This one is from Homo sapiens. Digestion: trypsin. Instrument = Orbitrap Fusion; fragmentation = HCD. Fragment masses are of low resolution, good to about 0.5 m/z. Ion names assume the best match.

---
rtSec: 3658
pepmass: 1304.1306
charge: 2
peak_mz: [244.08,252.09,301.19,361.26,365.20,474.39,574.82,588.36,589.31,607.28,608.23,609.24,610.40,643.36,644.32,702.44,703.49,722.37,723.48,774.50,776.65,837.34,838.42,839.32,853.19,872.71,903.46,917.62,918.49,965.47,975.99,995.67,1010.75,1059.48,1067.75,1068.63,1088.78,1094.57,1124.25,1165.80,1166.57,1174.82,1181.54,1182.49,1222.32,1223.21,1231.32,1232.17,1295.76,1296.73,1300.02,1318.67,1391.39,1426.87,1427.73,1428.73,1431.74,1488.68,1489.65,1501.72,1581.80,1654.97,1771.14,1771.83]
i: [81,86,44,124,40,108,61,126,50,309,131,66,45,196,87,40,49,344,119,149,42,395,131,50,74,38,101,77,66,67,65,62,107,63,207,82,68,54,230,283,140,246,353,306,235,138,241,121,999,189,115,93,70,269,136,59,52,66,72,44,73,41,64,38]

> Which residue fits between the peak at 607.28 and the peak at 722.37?
A difference of 115.09 is observed; it matches aspartate (D), residue mass 115.03.

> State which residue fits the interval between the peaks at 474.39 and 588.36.
The two peaks differ by 113.97; this matches asparagine (N), residue mass 114.04.

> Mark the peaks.
361.26 (y3 +TIK), 474.39 (y4 +L), 588.36 (y5 +N), 774.50 (y6 +W), 903.46 (y7 +E), 1426.87 (y11), 244.08 (b2 +SR), 607.28 (b5 +FTD), 722.37 (b6 +D), 837.34 (b7 +D), 965.47 (b8 +K), 1181.54 (b10 +TD), 1318.67 (b11 +H), 1431.74 (b12 +L), 917.62 (b15^2 +SWE), 1010.75 (b16^2 +W), 1067.75 (b17^2 +N), 1124.25 (b18^2 +L), 1174.82 (b19^2 +T), 1231.32 (b20^2 +I), 1501.72 (b13-NH3), 608.23 (b5 13C), 723.48 (b6 13C), 838.42 (b7 13C), 1182.49 (b10 13C), 1427.73 (y11 13C)

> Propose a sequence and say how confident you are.
1. SRFTDDDKTDHLSWEWNLTIK - almost certain

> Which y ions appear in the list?
y3, y4, y5, y6, y7 and y11.

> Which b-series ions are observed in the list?
b2, b5, b6, b7, b8, b10, b11, b12, b15, b16, b17, b18, b19 and b20.